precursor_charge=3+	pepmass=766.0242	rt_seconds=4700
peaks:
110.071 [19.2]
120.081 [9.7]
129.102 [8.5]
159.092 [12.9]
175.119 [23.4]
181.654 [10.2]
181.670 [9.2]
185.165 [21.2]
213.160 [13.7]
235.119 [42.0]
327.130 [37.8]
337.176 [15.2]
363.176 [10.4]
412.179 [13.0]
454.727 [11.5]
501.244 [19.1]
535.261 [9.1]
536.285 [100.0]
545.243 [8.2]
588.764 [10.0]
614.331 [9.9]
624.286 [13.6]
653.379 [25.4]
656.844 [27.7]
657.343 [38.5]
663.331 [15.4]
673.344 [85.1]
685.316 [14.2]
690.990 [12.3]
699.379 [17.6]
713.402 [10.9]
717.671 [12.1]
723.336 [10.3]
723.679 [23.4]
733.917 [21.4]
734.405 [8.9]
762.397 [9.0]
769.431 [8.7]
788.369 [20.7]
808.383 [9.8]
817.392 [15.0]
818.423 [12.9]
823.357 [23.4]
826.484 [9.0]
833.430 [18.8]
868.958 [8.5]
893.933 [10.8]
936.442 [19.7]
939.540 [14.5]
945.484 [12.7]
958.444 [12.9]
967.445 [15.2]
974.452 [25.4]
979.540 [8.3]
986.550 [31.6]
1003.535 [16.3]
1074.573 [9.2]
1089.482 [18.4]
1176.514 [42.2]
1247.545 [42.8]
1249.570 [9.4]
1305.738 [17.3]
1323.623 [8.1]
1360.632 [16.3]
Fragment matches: y1 +R = 175.119; y4 +PYT = 536.285; y5 +H = 673.344; y5++ = 337.176; y6 +D = 788.369; y7 +W = 974.452; y8 +D = 1089.482; y8++ = 545.243; y9 +S = 1176.514; y9++ = 588.764; y10 +A = 1247.545; y10++ = 624.286; y11 +L = 1360.632; y16++ = 967.445; y17+++ +H = 690.990; y18+++ +P = 723.336; b4 = 363.176; b6 +TA = 535.261; b7 +Q = 663.331; b8 +C[Carbamidomethyl] = 823.357; b8++ = 412.179; b9 +L = 936.442; y13-H2O++ = 808.383; y16-H2O++ = 958.444; PH internal = 235.119; immonium H = 110.071; immonium W = 159.092
ID: GAPHTAQC[Carbamidomethyl]LLASDWDHPYTR [99%]
PTMs: carbamidomethylation on C8 | Error: +0.7 ppm | Cleavages seen: 15 of 19 | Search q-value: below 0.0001 | Source protein: Probable glycine dehydrogenase (decarboxylating) (gcvP, P9WN53) | Position in protein: 880-899

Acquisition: Origin (species): Mycobacterium tuberculosis H37Rv. Digestion was done with trypsin. Data acquired on Orbitrap Eclipse.